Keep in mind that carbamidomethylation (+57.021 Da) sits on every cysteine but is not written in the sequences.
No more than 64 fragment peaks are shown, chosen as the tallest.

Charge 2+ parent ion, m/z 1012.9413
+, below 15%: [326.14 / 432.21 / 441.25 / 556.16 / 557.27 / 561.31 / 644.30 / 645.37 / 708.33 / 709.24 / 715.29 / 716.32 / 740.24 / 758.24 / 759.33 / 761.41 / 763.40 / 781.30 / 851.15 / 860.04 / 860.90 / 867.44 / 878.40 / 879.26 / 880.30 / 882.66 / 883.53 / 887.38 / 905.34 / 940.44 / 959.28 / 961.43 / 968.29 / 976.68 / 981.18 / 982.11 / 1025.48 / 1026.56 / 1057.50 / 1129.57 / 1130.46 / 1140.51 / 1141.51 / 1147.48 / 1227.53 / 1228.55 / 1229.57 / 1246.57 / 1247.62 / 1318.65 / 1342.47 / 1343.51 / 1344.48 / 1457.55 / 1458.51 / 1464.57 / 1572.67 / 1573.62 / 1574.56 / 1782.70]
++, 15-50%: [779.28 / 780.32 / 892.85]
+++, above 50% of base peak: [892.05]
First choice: ELPLDDDSDFVSMEQER - moderate; or ELPLDDDSDFVAM[+15.9949]EQER - very weak
Peak identities, assuming the first: y15++ (892.05), y6 (779.28), y7 (878.40), y10 (1227.53), b11 (1246.57), y8 (1025.48), y13 (1572.67), y9 (1140.51), y4 (561.31), y11 (1342.47), y7 iso1 (879.26), b11 iso1 (1247.62), y12 (1457.55), y9 iso1 (1141.51), y13 iso1 (1573.62), y15 (1782.70), y3 (432.21), y11 iso1 (1343.51), b10 (1147.48), b8-H2O (867.44), y8 iso1 (1026.56), b13 (1464.57), y6-H2O (761.41), b10-H2O (1129.57)

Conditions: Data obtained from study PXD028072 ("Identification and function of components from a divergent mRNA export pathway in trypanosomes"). Biological source: Trypanosoma cruzi Dm28c. Recorded for this sample: strain: Dm28c; genotype: wild type. Digestion: trypsin. Spectra were acquired on LTQ Orbitrap XL ETD. Fragments were measured at unit resolution, so match them within 0.5 m/z.